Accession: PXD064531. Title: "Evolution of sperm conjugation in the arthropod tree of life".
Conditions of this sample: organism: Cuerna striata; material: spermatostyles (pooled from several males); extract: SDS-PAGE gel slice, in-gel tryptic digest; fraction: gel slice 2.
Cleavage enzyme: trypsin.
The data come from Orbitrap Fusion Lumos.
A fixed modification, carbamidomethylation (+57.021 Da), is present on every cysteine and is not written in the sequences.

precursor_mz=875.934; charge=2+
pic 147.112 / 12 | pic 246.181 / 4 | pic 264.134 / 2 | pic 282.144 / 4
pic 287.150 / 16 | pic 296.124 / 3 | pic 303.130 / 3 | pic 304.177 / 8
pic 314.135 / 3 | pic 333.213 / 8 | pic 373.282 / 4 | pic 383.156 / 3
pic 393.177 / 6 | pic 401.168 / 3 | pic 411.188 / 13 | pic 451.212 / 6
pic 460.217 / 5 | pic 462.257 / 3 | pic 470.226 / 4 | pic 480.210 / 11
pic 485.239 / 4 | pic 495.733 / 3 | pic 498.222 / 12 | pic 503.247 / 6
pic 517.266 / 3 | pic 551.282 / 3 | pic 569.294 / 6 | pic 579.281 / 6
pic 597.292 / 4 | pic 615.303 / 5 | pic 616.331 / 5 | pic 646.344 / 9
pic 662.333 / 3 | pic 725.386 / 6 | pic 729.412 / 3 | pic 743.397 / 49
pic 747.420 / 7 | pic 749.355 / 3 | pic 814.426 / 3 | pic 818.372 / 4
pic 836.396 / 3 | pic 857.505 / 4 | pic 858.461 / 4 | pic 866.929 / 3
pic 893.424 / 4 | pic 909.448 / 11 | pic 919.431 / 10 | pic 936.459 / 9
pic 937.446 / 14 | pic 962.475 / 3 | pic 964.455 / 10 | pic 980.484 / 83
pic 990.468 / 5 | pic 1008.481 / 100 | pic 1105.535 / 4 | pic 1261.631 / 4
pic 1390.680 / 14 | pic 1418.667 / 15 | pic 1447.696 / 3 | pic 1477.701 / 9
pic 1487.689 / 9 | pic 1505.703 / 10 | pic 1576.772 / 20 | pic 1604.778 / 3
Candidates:
1. FRPSSSSSTAPPSESVK	very strong, 99%
Modifications: none
Chemical formula: C74H119N21O28
Explained intensity: 78%
Bonds covered: 11 of 16
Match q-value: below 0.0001
Observed mass: 1749.853 Da
Stretches of unproven order: F1-R2, P3-S6, P12-S13
Interpreted peaks: 147.112 is y1 +K, 246.181 is y2 +V, 333.213 is y3 +S, 462.257 is y4 +E, 646.344 is y6 +PS, 743.397 is y7 +P, 814.426 is y8 +A, 1447.696 is y15, 304.177 is b2 +FR, 662.333 is b6, 749.355 is b7 +S, 836.396 is b8 +S, 937.446 is b9 +T, 1008.481 is b10 +A, 1105.535 is b11 +P, 1418.667 is b14 +PSE, 1505.703 is b15 +S, 1604.778 is b16 +V, 725.386 is y7-H2O, 287.150 is b2-NH3, 818.372 is b8-H2O, 919.431 is b9-H2O, 460.217 is b9-H2O++, 990.468 is b10-H2O, 495.733 is b10-H2O++, 1487.689 is b15-H2O, 909.448 is a9, 980.484 is a10, 1477.701 is a15, 1576.772 is a16, 866.929 is parent-H2O++, 264.134 is int. PPS-H2O, 282.144 is int. PPS, 296.124 is int. PSE-H2O, 314.135 is int. PSE, 401.168 is int. PSES, 411.188 is int. PPSE, 498.222 is int. PPSES, 597.292 is int. PPSESV